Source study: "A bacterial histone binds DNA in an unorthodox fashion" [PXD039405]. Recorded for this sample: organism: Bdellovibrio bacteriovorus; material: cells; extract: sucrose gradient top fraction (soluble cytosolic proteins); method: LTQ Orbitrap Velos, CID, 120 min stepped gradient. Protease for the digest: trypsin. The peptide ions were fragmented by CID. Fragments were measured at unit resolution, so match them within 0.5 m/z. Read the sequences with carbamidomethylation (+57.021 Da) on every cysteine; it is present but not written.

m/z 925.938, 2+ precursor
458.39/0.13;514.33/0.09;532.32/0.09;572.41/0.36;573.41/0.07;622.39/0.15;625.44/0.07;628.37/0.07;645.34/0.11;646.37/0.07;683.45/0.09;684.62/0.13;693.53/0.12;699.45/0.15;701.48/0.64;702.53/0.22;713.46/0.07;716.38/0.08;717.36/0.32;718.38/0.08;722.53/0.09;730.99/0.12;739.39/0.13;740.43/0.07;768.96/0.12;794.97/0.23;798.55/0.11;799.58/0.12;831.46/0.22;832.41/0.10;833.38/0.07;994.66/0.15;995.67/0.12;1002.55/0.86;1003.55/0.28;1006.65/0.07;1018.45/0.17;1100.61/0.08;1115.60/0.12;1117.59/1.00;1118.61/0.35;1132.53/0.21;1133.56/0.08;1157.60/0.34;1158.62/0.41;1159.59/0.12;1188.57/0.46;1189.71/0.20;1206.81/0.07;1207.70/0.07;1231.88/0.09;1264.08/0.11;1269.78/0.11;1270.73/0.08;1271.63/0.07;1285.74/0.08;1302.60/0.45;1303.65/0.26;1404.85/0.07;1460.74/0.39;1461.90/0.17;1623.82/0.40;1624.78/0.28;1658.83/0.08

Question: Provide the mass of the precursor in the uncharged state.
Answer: The value is 1849.861 Da, the product of (m/z − 1.00728) and 2.

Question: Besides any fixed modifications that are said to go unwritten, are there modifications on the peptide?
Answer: No, nothing to report.

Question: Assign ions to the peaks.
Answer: 458.39: y4; 572.41: y5; 701.48: y6; 1002.55: y8; 1117.59: y9; 1188.57: y10; 1302.60: y11; 1460.74: y13; 730.99: y13^2+; 1623.82: y14; 683.45: y6-H2O; 798.55: y7-H2O; 1100.61: y9-NH3; 1285.74: y11-NH3; 693.53: y12-H2O^2+; 532.32: b5-NH3; 645.34: b6-H2O; 716.38: b7-H2O; 717.36: b7-NH3; 831.46: b8-H2O; 1018.45: b9-NH3; 1132.53: b10-H2O; 1658.83: b15-H2O; 573.41: y5 isotope; 718.38: b7-NH3 isotope; 1003.55: y8 isotope; 1118.61: y9 isotope; 1133.56: b10-H2O isotope; 1189.71: y10 isotope; 1303.65: y11 isotope; 1461.90: y13 isotope; 1624.78: y14 isotope

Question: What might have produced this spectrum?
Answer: QVYGTNADWDENGILR
Match confidence: 99%